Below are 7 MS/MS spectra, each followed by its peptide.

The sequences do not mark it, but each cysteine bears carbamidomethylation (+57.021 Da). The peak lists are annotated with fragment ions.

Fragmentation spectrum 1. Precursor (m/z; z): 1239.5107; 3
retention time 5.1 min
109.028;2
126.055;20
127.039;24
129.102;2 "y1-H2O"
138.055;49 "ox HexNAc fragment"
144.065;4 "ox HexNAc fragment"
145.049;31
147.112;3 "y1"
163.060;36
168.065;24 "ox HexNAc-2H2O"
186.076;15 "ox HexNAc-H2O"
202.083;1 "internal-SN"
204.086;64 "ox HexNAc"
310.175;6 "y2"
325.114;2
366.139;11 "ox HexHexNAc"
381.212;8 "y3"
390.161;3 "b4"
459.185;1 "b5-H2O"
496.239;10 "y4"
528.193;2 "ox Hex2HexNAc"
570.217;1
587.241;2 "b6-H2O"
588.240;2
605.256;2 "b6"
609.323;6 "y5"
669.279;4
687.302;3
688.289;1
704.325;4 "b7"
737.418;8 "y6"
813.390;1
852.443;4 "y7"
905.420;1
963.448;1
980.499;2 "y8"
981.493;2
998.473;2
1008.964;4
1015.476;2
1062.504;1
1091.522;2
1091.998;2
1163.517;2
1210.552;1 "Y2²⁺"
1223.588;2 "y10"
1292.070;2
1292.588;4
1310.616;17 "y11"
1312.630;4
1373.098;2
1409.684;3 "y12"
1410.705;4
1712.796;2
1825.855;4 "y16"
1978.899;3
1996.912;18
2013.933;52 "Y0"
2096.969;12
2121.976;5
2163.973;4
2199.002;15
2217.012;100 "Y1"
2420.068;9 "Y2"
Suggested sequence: TSN(+1702.58)SSQVSNEQDKIDAYK
Confidence: very likely
Backbone bonds with an ion: 13 of 17
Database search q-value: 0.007

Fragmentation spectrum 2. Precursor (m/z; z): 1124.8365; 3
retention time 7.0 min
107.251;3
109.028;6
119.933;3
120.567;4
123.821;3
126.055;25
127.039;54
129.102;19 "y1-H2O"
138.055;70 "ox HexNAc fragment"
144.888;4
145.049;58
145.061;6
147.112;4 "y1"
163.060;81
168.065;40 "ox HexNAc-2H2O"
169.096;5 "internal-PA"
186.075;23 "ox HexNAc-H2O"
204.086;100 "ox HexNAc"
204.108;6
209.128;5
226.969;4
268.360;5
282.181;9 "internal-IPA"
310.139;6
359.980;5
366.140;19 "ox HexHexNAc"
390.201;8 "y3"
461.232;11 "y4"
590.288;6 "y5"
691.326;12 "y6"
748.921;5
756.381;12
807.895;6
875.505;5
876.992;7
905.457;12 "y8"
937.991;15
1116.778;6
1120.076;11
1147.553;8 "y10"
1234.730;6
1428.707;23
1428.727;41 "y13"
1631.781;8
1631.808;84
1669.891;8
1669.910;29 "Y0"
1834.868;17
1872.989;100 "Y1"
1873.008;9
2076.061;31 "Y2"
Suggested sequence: KIPAIN(+1702.58)QTITEANEK
Confidence: very likely
Backbone bonds with an ion: 8 of 14
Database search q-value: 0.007

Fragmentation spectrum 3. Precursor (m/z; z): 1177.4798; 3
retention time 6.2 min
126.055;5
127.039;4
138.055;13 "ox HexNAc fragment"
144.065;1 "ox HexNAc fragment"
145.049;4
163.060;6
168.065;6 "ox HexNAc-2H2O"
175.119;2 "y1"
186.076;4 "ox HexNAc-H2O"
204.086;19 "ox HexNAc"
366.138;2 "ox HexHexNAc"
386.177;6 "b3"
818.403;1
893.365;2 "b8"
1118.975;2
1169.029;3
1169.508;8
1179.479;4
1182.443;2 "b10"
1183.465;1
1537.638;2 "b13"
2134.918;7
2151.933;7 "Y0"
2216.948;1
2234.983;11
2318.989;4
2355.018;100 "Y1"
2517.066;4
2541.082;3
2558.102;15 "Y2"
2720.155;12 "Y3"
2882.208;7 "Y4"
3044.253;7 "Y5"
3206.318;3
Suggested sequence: RNDAGSYECEIQNPASAN(+1378.48)R
Confidence: very likely
Backbone bonds with an ion: 5 of 18
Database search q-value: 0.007

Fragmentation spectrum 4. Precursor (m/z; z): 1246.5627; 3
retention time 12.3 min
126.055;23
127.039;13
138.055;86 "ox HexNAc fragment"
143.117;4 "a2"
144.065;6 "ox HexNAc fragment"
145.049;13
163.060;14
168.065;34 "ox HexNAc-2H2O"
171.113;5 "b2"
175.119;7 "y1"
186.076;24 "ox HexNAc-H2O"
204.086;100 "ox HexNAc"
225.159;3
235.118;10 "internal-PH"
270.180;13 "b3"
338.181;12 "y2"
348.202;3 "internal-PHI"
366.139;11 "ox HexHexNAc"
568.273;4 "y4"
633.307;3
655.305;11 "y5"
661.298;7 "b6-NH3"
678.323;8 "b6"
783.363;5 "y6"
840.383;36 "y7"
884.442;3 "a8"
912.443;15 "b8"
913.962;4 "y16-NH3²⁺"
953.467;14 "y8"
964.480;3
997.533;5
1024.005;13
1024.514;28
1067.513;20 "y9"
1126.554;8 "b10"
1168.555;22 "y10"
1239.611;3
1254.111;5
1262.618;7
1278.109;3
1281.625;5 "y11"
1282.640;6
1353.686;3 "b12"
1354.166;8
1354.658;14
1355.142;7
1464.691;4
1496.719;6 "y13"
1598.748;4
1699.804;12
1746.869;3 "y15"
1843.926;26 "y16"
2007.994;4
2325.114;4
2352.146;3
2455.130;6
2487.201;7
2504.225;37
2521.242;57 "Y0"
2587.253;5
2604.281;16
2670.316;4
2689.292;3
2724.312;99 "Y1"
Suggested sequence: GLVMNYPHITN(+1216.42)LTNLGQSTEYR
Confidence: very likely
Backbone bonds with an ion: 17 of 21
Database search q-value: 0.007

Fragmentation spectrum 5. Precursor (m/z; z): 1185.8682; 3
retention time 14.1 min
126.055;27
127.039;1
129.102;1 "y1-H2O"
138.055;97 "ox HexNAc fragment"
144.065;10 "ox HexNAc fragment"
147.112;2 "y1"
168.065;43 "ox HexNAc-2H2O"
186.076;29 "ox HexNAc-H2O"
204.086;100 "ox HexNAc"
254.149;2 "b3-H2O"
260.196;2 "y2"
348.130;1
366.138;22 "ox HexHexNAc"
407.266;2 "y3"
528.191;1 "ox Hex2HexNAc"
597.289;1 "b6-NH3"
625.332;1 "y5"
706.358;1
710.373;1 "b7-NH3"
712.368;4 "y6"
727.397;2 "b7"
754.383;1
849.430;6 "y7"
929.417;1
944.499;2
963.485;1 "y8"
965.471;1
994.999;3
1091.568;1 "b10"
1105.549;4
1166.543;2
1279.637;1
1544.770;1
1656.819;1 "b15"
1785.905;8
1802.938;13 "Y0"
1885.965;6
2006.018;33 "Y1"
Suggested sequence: LSALDNLLNHSSMFLK, glycosylated (about 1753 Da of glycan, composition uncertain)
Confidence: very likely

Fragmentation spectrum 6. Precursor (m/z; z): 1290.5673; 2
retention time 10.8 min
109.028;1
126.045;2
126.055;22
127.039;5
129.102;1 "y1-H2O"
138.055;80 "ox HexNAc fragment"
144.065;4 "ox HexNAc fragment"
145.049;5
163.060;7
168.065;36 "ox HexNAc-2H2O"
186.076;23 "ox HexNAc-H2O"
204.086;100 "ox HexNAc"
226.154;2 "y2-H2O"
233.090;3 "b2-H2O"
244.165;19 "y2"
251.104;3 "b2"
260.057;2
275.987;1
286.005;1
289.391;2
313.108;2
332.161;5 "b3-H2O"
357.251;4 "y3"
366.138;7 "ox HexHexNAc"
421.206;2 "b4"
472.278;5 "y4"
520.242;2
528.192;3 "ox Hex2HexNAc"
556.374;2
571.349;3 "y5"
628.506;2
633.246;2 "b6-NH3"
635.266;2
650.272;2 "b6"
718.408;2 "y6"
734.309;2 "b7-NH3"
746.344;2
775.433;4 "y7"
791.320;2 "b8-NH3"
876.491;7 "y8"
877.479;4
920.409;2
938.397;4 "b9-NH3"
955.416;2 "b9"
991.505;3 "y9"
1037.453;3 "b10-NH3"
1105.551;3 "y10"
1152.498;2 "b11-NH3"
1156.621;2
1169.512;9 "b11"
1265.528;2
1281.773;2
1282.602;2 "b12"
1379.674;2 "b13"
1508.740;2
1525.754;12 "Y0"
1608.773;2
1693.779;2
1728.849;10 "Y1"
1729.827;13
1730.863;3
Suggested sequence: YSVAN(+1054.37)DTGFVDIPK
Confidence: very likely
Backbone bonds with an ion: 11 of 13
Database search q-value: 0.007

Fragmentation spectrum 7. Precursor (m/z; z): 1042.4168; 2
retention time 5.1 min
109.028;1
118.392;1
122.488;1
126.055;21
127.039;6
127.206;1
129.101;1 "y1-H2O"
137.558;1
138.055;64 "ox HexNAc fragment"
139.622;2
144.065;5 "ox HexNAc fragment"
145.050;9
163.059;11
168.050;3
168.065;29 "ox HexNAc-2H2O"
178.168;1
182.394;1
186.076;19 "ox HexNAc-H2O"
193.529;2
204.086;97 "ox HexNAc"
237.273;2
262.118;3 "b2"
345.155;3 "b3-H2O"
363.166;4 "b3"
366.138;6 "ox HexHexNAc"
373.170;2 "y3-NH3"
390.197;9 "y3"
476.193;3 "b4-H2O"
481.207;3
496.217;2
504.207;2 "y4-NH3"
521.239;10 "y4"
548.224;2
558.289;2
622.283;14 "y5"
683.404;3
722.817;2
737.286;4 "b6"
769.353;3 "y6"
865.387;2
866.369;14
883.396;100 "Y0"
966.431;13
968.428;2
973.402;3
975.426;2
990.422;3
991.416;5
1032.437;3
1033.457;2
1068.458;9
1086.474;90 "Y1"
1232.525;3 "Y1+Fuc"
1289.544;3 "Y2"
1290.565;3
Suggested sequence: N(+1200.43)FTMNEK
Confidence: very likely
Backbone bonds with an ion: 5 of 6
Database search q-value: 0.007

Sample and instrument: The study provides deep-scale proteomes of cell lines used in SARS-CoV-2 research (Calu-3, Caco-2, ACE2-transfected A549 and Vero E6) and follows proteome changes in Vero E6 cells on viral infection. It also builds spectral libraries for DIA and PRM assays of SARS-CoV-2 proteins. The digesting enzyme was trypsin. Acquired on Orbitrap Fusion Lumos.